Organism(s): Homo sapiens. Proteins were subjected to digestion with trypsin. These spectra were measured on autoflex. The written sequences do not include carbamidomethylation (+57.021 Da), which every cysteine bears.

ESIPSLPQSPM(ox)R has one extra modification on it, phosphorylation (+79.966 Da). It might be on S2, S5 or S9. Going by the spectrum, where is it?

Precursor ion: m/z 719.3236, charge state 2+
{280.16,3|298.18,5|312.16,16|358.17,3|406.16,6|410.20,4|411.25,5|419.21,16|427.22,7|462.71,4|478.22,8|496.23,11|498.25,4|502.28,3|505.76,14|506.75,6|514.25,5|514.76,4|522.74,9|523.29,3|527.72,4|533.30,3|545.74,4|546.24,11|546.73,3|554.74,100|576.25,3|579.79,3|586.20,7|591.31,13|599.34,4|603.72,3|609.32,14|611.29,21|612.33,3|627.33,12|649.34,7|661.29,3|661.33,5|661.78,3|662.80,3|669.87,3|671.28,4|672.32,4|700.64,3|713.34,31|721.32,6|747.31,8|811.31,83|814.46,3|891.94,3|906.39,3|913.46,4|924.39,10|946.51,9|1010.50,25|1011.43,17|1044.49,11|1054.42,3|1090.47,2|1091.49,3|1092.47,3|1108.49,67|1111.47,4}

S9 bears the modification, and the peptide is ESIPSLPQS(ph)PM(ox)R. With the modification on S9 there is a fit to b6 at 627.33, y6 at 811.31 and y7 at 924.39; with it on S5 there is not. y9^2 at 554.74, y6 at 811.31 and y9 at 1108.49 can be matched with the modification on S9, but not with it on S2.

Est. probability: 99%
Peak annotations: y3 (419.21); y4 (586.20); y6 (811.31); y6^2 (406.16); y7 (924.39); y7^2 (462.71); y8 (1011.43); y9 (1108.49); y9^2 (554.74); y10^2 (611.29); b4 (427.22); b5 (514.25); b6 (627.33); y6-H3PO4 (713.34); y6-CH4SO (747.31); y7-H2O (906.39); y8-H3PO4 (913.46); y9-H3PO4 (1010.50); y9-CH4SO (1044.49); y9-H2O (1090.47); y9-H3PO4^2 (505.76); y9-CH4SO^2 (522.74); y9-H2O^2 (545.74); y9-NH3^2 (546.24); b3-H2O (312.16); b5-H2O (496.23); b6-H2O (609.32); a6 (599.34); SIP internal (298.18); PSLPQ internal (523.29)